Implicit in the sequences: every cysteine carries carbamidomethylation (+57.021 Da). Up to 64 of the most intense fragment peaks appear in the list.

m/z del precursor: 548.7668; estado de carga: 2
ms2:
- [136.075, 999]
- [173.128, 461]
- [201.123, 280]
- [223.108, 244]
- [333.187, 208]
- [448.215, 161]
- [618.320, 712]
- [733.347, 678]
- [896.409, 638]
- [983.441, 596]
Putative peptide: LSYDGLDASR - firm, 99%
Modified residues: none; Theoretical neutral mass: 1095.5197 Da; Error: -0.6 ppm; Explained intensity: 95%; Cleavages seen: 6 of 9; Neutral mass: 1095.519 Da
Annotated peaks:
ion	m/z
Imm-Y	136.075
a(2)	173.128
b(2)	201.123
y(3)	333.187
y(4)	448.215
y(6)	618.320
y(7)	733.347
y(8)	896.409
y(9)	983.441

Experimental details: Conditions of this sample: material: biological traces on historical clothing; extract: SDS-PAGE single band, trypsin digest. Proteins were proteolysed with trypsin. The experiment used Orbitrap Astral as its mass spectrometer.